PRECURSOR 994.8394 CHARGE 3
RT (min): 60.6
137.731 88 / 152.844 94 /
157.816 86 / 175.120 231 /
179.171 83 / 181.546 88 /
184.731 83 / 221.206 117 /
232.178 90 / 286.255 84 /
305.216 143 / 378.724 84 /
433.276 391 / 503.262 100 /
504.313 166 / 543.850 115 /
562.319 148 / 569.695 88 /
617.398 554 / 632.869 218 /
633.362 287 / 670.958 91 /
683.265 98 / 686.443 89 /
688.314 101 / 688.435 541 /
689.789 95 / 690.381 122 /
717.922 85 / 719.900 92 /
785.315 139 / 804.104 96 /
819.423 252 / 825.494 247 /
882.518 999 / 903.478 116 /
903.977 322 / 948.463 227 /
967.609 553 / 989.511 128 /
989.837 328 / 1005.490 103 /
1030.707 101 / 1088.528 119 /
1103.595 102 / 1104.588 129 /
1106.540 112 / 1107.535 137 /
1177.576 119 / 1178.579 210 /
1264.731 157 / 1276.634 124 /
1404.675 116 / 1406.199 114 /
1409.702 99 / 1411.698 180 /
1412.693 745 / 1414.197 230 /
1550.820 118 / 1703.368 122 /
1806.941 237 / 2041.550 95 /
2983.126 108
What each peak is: 175.12 [y1 +R]; 503.26 [y4 +EAQ]; 1264.73 [y8]; 632.87 [y8²⁺]; 1550.82 [y11 +NGD]; 903.48 [y14²⁺ +PSA]; 989.51 [y16²⁺ +TA]; 433.28 [b1 +[TMTpro]-Q]; 562.32 [b2 +E]; 633.36 [b3 +A]; 690.38 [b4 +G]; 819.42 [b5 +E]; 948.46 [b6 +E]; 1005.49 [b7 +G]; 1106.54 [b8 +T]; 1177.58 [b9 +A]; 1088.53 [b8-H2O]; 305.22 [whole tag]; 1107.54 [b8 13C]
Candidates, best first:
1) [TMTpro]-QEAGEEGTAPSANGDTK[TMTpro]VEEAQR (confidence 0.99)
Mods: a TMTpro tag on the N-terminus and a TMTpro tag on K17 | Calculated monoisotopic mass: 2981.4823 Da | Share of listed intensity explained: 28% | Bonds covered: 13 of 22 | Protein: High mobility group nucleosome-binding domain-containing protein 3 (Hmgn3, Q9DCB1) | Organism: Mus musculus | Stretches of unproven order: P10-A12, N13-D15, T16-E19, E20-Q22

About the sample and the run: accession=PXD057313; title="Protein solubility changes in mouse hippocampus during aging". Taxon: Mus musculus. Recorded for this sample: run type: fraction series; material: hippocampus; fraction: 13. Protein cleavage by trypsin. Fragmentation by HCD; spectra measured on Orbitrap Exploris 480.